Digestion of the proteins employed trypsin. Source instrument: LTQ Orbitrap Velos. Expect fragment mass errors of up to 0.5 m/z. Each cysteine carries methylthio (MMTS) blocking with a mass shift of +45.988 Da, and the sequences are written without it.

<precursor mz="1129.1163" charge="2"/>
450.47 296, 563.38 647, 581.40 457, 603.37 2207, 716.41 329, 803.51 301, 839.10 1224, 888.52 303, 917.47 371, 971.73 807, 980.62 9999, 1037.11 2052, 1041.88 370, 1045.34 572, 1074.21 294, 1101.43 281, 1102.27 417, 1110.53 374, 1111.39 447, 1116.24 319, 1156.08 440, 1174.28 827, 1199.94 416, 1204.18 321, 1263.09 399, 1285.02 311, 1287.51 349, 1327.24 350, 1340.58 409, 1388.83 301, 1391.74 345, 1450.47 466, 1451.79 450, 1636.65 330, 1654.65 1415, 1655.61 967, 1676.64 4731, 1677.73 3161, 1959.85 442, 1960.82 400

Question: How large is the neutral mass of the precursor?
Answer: Applying (m/z − 1.00728) × 2 yields 2256.218 Da.

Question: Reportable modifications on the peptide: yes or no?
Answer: No modifications to list.

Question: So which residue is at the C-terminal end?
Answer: R = arginine.

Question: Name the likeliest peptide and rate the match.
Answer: AIIPSVPEYLEQNSLPLFAR (confident, 99%)

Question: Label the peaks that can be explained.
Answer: y(5) = 603.37 | y(6) +L = 716.41 | y(7) +S = 803.51 | y(8) +N = 917.47 | y(9) +Q = 1045.34 | y(10) +E = 1174.28 | y(11) +L = 1287.51 | y(12) +Y = 1450.47 | y(14) +PE = 1676.64 | y(14)(2+) = 839.10 | y(15)(2+) +V = 888.52 | y(17) +PS = 1959.85 | y(17)(2+) = 980.62 | y(18)(2+) +I = 1037.11 | b(6) = 581.40 | b(12) = 1340.58 | b(15) +NSL = 1654.65 | b(6)-H2O = 563.38 | b(15)-H2O = 1636.65 | y(17)-H2O(2+) or y(17)-NH3(2+) = 971.73 | b(15) isotope = 1655.61 | y(14) isotope = 1677.73 | y(17) isotope = 1960.82

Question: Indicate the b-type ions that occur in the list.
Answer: b6, b12 and b15.